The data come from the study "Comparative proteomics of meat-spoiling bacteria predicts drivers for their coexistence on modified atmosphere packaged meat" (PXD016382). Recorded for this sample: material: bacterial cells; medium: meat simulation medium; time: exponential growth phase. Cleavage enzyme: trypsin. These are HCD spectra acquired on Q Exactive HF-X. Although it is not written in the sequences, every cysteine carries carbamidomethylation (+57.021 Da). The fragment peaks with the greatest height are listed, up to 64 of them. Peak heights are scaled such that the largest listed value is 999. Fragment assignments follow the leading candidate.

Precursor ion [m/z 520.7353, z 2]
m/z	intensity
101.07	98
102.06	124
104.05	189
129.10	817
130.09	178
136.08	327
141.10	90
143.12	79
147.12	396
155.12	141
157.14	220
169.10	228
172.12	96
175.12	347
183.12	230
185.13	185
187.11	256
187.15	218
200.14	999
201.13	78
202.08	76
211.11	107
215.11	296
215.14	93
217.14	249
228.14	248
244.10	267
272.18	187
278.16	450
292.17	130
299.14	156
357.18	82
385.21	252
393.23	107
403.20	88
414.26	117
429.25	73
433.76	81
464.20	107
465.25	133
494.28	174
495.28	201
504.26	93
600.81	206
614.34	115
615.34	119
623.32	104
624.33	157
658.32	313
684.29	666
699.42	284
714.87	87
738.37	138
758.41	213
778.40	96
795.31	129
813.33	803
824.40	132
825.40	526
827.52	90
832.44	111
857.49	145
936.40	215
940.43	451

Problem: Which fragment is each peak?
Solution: y1 +R 175.12, y3 +CE 464.20, y5 +GY 684.29, y6 +E 813.33, b2 +NL 228.14, b3 +E 357.18, b2-NH3 211.11, a2 200.14, imm E 102.06, imm Y 136.08

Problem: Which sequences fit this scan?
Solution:
* NLEGYCER 90%